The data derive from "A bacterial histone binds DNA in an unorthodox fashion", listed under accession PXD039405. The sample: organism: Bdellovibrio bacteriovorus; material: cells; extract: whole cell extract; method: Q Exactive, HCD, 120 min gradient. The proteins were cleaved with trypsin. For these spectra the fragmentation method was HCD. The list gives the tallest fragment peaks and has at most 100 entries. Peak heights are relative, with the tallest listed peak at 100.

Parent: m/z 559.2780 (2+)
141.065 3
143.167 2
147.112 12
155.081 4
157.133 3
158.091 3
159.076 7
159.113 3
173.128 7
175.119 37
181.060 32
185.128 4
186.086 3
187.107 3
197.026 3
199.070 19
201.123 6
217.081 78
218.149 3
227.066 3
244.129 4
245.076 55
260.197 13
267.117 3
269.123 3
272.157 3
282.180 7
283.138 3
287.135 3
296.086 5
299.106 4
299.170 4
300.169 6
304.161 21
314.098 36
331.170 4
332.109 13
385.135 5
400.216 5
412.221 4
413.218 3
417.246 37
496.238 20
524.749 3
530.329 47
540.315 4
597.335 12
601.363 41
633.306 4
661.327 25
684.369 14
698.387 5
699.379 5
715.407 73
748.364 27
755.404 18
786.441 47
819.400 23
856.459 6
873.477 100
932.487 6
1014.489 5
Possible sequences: {"DESANALIER": 0.99}
Mods: none
Calculated mass: 1116.5411 Da
Mass error: +0.3 ppm
Cleavages seen: 8 of 9
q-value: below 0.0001
Neutral mass: 1116.541 Da
Explained peaks: y1 at 175.119 | y2 at 304.161 | y3 at 417.246 | y4 at 530.329 | y5 at 601.363 | y6 at 715.407 | y7 at 786.441 | y8 at 873.477 | b2 at 245.076 | b3 at 332.109 | y1-NH3 at 158.091 | y2-NH3 at 287.135 | y3-NH3 at 400.216 | y6-NH3 at 698.387 | y8-NH3 at 856.459 | b2-H2O at 227.066 | b3-H2O at 314.098 | b4-H2O at 385.135 | a2 at 217.081 | int. SA-H2O at 141.065 | int. AL-CO at 157.133 | int. SA at 159.076 | int. AL at 185.128 | int. AN at 186.086 | int. NAL at 299.170